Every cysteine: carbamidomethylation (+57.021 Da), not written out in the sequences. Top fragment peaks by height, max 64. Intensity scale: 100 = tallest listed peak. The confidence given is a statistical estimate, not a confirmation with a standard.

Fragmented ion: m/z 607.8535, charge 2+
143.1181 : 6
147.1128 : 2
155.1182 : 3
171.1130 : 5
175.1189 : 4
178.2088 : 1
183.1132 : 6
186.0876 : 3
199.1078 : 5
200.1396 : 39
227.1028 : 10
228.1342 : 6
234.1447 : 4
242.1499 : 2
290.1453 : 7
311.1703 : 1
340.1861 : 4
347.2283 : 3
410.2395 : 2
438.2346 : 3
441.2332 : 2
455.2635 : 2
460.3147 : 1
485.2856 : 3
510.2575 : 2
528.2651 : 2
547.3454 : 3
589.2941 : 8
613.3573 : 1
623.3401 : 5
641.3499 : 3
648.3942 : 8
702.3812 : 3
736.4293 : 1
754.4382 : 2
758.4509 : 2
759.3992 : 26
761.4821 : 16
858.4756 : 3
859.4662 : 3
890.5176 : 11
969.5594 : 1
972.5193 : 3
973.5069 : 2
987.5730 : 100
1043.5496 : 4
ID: NLPELTSILSK (confidence 99%)
Calculated monoisotopic mass: 1213.6918 Da
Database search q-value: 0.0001
Protein: Mannose-6-phosphate isomerase (LOC113505855, A0A7E5WWG3)
Taxon: Trichoplusia ni
Annotated peaks: [(147.1128, "y1"), (234.1447, "y2"), (347.2283, "y3"), (460.3147, "y4"), (547.3454, "y5"), (648.3942, "y6"), (761.4821, "y7"), (890.5176, "y8"), (987.5730, "y9"), (228.1342, "b2"), (969.5594, "y9-H2O"), (485.2856, "y9-H2O^2+"), (200.1396, "a2"), (199.1078, "int PE-CO"), (227.1028, "int PE"), (340.1861, "int LPE"), (441.2332, "int PELT"), (528.2651, "int PELTS"), (641.3499, "int PELTSI")]

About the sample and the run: The study covers Spodoptera frugiperda and Trichoplusia ni. Recorded for this sample: strain: High Five; material: cells; extract: tryptic peptides, high pH reversed-phase prefractionated; method: MaxQuant Andromeda peak list, HCD FTMS. The proteins had been digested by trypsin. Fragments with a clear isotope pattern were recalculated as singly charged ions.